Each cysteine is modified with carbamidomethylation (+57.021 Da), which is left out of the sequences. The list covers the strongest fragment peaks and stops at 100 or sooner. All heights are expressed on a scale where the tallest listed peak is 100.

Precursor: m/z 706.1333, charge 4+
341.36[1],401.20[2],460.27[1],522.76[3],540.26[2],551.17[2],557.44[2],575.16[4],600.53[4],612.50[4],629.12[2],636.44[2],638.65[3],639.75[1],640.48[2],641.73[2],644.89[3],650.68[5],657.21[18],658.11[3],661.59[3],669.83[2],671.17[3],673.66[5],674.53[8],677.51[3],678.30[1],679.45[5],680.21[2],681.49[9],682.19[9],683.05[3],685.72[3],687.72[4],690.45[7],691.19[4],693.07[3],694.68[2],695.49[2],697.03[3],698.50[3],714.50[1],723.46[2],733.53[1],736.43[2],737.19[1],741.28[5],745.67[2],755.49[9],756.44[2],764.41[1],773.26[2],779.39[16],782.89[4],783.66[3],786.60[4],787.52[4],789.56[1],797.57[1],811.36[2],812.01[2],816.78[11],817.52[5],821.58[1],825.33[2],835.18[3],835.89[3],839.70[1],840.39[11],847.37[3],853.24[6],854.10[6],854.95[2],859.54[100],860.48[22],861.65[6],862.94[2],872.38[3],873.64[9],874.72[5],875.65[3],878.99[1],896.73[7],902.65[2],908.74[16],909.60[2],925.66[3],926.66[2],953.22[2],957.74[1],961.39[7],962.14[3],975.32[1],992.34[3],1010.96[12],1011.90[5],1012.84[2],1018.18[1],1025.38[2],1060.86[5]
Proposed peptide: VM[Oxidation]GALNTVVENLHDPDKVSSVLALVGK
Confidence: near certain
PTMs: oxidation on M2 | Elemental formula: C123H209N33O40S | Share of listed intensity explained: 42% | Bond coverage: 9 of 26 | Observed mass: 2820.504 Da
Peak labels:
- y6+, 600.53
- y13++, 657.21
- y7-H2O+, 681.49
- b14++, 755.49
- b22+++, 779.39
- y8+, 786.60
- y23+++, 816.78
- y24+++, 840.39
- y25+++, 859.54
- y9+, 873.64
- y9+ iso1, 874.72
- y19++, 1010.96

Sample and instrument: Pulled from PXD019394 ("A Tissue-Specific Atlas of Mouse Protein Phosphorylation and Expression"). Species sampled: Mus musculus. The protein sample was treated with trypsin for digestion. The fragmentation method was CID, and the measurements were made on LTQ Orbitrap. Fragment tolerance: 0.5 m/z.